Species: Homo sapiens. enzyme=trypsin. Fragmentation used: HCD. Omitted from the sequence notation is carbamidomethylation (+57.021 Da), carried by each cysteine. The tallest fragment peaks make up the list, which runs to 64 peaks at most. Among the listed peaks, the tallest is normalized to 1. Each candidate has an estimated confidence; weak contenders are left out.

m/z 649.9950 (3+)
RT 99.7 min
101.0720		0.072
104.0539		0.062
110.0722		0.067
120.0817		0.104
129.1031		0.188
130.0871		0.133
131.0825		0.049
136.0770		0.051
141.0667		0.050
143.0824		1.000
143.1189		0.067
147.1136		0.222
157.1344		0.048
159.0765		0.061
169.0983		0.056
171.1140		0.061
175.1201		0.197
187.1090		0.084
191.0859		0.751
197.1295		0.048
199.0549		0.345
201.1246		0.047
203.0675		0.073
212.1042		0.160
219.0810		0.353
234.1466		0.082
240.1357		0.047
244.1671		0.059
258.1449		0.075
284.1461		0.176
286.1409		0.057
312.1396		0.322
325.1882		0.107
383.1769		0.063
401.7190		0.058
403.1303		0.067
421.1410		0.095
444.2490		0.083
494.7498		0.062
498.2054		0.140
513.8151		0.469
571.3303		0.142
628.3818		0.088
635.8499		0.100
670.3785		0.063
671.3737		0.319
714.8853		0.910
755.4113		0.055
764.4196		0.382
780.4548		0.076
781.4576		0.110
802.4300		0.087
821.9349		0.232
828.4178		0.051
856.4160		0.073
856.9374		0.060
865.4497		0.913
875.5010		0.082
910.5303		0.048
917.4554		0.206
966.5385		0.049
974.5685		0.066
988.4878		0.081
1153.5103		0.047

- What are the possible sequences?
  SMSDVSAEDVQNLRQLR [99%]

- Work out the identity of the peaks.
  175.1201: y1
513.8151: y8²⁺
571.3303: y9²⁺
635.8499: y10²⁺
671.3737: y11²⁺
714.8853: y12²⁺
764.4196: y13²⁺
821.9349: y14²⁺
865.4497: y15²⁺
219.0810: b2
421.1410: b4
910.5303: y7-NH3
755.4113: y13-H2O²⁺
856.9374: y15-NH3²⁺
403.1303: b4-H2O
191.0859: a2
131.0825: int SA-CO
141.0667: int SA-H2O
159.0765: int SA
169.0983: int VS-H2O
187.1090: int VS
203.0675: int SD
240.1357: int VSA-H2O
258.1449: int VSA
101.0720: imm Q
104.0539: imm M

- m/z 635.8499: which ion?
  The signal at m/z 635.8499 corresponds to y10²⁺, namely the last 10 residues (EDVQNLRQLR), charge 2+.

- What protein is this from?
  LIM domain only protein 7 (LMO7, Q8WWI1), residues 704 to 720.